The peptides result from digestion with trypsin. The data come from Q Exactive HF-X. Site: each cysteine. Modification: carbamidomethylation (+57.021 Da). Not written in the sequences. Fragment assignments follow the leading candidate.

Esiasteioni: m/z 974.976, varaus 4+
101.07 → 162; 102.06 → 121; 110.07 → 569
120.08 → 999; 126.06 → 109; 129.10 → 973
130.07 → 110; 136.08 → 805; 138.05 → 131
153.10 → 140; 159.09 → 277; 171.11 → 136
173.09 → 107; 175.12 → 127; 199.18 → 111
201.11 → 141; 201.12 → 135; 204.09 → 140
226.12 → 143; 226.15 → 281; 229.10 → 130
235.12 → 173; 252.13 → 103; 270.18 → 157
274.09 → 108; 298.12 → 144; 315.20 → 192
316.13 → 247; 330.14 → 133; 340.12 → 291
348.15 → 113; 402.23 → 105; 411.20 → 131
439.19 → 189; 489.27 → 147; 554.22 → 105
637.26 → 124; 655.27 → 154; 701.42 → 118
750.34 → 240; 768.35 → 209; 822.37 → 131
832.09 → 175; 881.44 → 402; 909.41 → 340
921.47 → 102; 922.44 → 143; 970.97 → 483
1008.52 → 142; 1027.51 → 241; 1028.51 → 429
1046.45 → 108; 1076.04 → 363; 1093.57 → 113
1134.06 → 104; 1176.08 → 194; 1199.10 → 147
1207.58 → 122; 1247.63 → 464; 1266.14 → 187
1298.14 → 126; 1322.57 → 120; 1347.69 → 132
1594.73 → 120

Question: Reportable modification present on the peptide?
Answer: Yes, as follows: oxidation on M14.

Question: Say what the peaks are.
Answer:
- y1 +R, 175.12
- y7, 822.37
- y8 +S, 909.41
- y11 +EFH, 1322.57
- y17 2+, 970.97
- y20 2+ +NVL, 1134.06
- y21 2+ +M[Oxidation], 1207.58
- b3 +DSH, 340.12
- b4 +V, 439.19
- b5 +D, 554.22
- b6 +T, 655.27
- b7 +I, 768.35
- b8 +L, 881.44
- b9 +F, 1028.51
- b16 2+, 922.44
- b18 2+ +LP, 1027.51
- b6-H2O, 637.26
- b7-H2O, 750.34
- internal TA, 173.09
- internal LS, 201.12
- internal PH, 235.12
- imm(E), 102.06
- imm(H), 110.07
- imm(F), 120.08
- imm(W), 159.09

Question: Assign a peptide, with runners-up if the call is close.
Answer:
1. DSHVDTILFPTAWM[Oxidation]NVLPHLSAIEFHSAWAMGMR: very strong